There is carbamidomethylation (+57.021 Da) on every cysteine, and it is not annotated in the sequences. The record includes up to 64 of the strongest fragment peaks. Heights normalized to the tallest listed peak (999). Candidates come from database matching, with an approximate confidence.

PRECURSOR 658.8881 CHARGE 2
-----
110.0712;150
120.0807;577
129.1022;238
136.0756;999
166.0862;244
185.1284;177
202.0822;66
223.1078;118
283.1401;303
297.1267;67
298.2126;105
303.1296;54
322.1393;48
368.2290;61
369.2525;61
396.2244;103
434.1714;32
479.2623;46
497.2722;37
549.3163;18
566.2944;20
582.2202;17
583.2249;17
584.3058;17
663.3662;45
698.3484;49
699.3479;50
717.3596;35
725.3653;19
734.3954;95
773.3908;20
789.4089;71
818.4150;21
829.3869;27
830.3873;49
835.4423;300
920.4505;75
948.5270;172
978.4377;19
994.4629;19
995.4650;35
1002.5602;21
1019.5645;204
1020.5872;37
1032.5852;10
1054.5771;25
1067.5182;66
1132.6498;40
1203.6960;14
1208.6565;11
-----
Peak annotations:
ion	m/z
imm. F	120.08
y7	835.44
y9	1019.56
b2	185.13
y8	948.53
b3	298.21
y6	734.40
b4	369.25
y10	1132.65
y7-NH3	818.42
y4	549.32
y11	1203.70
Candidate peptides: {"LAIAITANFINR": "99%"}
Modifications: none | Chemical formula: C60H101N17O16 | Calculated monoisotopic mass: 1315.7612 Da | Error: +0.3 ppm | Intensity explained: 35% | Backbone bonds with an ion: 7 of 11 | Residues the ladder does not order: A7-N8, F9-R12

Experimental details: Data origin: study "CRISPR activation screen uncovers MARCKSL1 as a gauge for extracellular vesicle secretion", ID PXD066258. The sample is from Homo sapiens. TurboID streptavidin pull-down gel bands; reduction, alkylation, in-gel trypsin digestion. enzyme=trypsin. The spectra were recorded with HCD fragmentation.